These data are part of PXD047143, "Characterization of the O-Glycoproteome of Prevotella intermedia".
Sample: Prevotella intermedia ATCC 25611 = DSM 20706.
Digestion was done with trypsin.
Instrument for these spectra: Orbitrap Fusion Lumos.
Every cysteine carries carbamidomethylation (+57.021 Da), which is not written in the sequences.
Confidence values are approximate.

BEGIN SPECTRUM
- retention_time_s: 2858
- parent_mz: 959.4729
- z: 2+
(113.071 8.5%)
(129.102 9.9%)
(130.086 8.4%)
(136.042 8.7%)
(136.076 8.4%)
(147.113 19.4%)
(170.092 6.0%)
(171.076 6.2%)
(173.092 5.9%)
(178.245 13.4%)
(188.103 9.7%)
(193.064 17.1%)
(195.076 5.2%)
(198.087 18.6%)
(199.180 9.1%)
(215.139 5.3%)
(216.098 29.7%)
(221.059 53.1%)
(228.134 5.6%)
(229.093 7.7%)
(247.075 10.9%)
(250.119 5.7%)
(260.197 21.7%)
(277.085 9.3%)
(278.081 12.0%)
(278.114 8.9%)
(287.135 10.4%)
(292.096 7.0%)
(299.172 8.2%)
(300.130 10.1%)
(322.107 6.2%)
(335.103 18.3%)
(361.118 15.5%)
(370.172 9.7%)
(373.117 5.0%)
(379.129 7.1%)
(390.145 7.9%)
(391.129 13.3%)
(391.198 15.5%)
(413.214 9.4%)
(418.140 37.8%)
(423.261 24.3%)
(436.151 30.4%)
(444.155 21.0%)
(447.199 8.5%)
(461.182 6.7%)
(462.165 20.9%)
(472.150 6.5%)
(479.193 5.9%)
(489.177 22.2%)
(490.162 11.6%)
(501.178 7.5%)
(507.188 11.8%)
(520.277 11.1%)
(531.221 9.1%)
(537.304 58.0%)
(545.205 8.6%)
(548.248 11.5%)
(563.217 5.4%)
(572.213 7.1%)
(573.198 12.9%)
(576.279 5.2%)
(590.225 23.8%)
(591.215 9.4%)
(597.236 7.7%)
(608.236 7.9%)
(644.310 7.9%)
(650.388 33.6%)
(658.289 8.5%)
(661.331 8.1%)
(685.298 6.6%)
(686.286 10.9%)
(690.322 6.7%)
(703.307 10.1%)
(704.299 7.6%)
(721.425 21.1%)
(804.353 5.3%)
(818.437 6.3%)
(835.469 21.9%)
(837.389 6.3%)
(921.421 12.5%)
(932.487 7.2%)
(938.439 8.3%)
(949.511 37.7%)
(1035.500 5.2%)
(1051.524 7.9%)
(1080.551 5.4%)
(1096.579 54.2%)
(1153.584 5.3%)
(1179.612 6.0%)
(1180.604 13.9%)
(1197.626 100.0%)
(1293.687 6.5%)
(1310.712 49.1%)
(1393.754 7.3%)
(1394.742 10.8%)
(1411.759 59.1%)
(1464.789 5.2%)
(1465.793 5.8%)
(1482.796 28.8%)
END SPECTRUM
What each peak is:
| m/z | ion |
|---|---|
| 147.113 | y1 +K |
| 260.197 | y2 +L |
| 423.261 | y3 +Y |
| 537.304 | y4 +N |
| 650.388 | y5 +L |
| 721.425 | y6 +A |
| 835.469 | y7 +N |
| 949.511 | y8 +N |
| 1096.579 | y9 +F |
| 1197.626 | y10 +T |
| 1310.712 | y11 +L |
| 1411.759 | y12 +T |
| 1482.796 | y13 +A |
| 221.059 | b2 +GM(diox) |
| 335.103 | b3 +N |
| 436.151 | b4 +T |
| 507.188 | b5 +A |
| 608.236 | b6 +T |
| 129.102 | y1-H2O |
| 130.086 | y1-NH3 |
| 520.277 | y4-NH3 |
| 818.437 | y7-NH3 |
| 932.487 | y8-NH3 |
| 1179.612 | y10-H2O |
| 1180.604 | y10-NH3 |
| 1293.687 | y11-NH3 |
| 1393.754 | y12-H2O |
| 1394.742 | y12-NH3 |
| 1464.789 | y13-H2O |
| 418.140 | b4-H2O |
| 489.177 | b5-H2O |
| 490.162 | b5-NH3 |
| 590.225 | b6-H2O |
| 591.215 | b6-NH3 |
| 703.307 | b7-H2O |
| 704.299 | b7-NH3 |
| 804.353 | b8-H2O |
| 193.064 | a2 |
| 479.193 | a5 |
| 173.092 | internal TA |
| 188.103 | internal NT-CO |
| 198.087 | internal NT-H2O |
| 215.139 | internal TL |
| 216.098 | internal NT |
| 228.134 | internal LN |
| 229.093 | internal NN |
| 250.119 | internal NY-CO |
| 278.081 | internal M(diox)N |
| 278.114 | internal NY |
| 287.135 | internal NTA |
| 299.172 | internal NAL |
| 300.130 | internal NNA |
| 361.118 | internal M(diox)NT-H2O |
| 379.129 | internal M(diox)NT |
| 391.198 | internal LNY |
| 413.214 | internal NNAL |
| 447.199 | internal FNNA |
| 136.076 | immonium Y |
| 1465.793 | y13-H2O M+1 |
Putative peptide: GM(diox)NTATLTFNNALNYLK
Conf.: fairly confident
PTMs: dioxidation on M2; Molecular formula: C83H132N22O28S; Explained intensity: 76%; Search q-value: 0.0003; Measured neutral mass: 1916.931 Da; Residues whose order the peaks leave open: G1-M2